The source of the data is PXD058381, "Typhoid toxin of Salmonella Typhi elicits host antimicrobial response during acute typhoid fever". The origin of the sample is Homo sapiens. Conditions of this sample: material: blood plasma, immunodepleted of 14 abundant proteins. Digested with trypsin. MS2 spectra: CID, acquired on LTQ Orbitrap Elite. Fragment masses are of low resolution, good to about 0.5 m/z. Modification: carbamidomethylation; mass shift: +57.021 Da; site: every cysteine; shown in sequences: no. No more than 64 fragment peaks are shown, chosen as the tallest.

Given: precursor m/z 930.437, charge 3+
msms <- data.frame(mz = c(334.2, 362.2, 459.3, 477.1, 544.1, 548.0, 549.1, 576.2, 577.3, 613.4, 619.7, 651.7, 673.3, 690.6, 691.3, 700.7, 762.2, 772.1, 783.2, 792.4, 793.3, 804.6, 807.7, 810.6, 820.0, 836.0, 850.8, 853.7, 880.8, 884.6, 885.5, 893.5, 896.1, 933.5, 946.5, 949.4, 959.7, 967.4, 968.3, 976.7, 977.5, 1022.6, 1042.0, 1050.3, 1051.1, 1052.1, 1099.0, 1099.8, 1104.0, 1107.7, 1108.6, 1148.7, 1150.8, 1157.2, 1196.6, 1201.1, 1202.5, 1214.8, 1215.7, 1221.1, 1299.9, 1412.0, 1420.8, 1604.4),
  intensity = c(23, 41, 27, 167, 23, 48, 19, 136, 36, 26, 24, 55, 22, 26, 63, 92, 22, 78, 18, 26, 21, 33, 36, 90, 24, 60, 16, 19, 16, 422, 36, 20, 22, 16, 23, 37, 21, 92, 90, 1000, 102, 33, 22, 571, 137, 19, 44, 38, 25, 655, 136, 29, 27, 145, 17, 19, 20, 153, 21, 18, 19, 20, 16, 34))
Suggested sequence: [Formyl]-WFDVDFPSPGPHGGDKETYNNIIR
Posterior probability: 90%
Mods: formylation on the N-terminus | Share of listed intensity explained: 70% | Backbone bonds with an ion: 10 of 23 | Protein: Mucin-5AC (MUC5AC, P98088) | Precursor neutral mass: 2788.289 Da | Order not fixed by the main ion series: W1-F2, P7-P9, P11-H12, G13-D15, K16-T18, Y19-R24
Fragment matches: 976.7 is y_18(2+) | 1107.7 is y_20(2+) | 1050.3 is y_19(2+) | 884.6 is y_16(2+) or b_16(2+) | 477.1 is b_3 | 1214.8 is y_22(2+) | 1157.2 is y_21(2+) | 576.2 is b_4 | 967.4 is y_18-18(2+) | 700.7 is y_19(3+) | 691.3 is b_5 | 836.0 is y_15(2+) | 362.2 is b_2 | 577.3 is b_4+i | 807.7 is y_14(2+) | 1150.8 is y_9 | 690.6 is y_12(2+) | 792.4 is y_6 | 334.2 is a_2 | 673.3 is b_5-18